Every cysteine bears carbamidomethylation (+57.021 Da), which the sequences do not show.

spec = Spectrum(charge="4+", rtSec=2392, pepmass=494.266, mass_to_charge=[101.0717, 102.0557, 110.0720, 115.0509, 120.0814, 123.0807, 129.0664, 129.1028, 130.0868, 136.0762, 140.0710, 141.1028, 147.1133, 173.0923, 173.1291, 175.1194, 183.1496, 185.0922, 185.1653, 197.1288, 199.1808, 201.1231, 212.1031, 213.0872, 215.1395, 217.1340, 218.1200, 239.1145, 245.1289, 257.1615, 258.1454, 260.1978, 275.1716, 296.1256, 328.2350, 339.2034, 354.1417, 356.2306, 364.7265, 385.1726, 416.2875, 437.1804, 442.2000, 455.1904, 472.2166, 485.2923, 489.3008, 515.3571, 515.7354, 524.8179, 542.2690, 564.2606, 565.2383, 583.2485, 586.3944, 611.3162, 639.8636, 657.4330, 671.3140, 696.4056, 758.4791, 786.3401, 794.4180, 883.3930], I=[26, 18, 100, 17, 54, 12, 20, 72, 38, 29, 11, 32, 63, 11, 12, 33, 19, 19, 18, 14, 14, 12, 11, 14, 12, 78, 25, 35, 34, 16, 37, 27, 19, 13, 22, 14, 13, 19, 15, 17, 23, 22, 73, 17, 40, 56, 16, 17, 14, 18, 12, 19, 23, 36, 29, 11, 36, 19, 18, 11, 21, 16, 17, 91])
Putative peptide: HTDTQITEAHK(+114.04)IPIQK
Posterior probability: 99%
PTMs: a diglycine remnant of ubiquitin on K11 | Matched intensity: 37% | Protein: Highly divergent homeobox (HDX, Q7Z353) | Protein positions: 125-140 | Residues whose order the peaks leave open: H1-T2, T7-E8, H10-I14
Labelled peaks: y1 147.1133, y2 275.1716, y7++ 489.3008, y8++ 524.8179, y10++ 639.8636, y11++ 696.4056, b2 239.1145, b3 354.1417, b4 455.1904, b5 583.2485, y1-H2O 129.1028, y1-NH3 130.0868, y2-H2O 257.1615, y2-NH3 258.1454, b4-H2O 437.1804, b5-H2O 565.2383, PIQ internal 339.2034, immonium Q 101.0717, immonium E 102.0557, immonium H 110.0720
Probably mixed in: QTTAAVGVLK [z=2] - y2 260.1978, y4 416.2875, y5 515.3571, y6 586.3944, y7 657.4330, y8 758.4791

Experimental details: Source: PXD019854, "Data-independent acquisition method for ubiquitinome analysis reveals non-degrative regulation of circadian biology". Organism of origin: Homo sapiens. The protease here was trypsin. The spectra come from Q Exactive, and fragmentation was by HCD.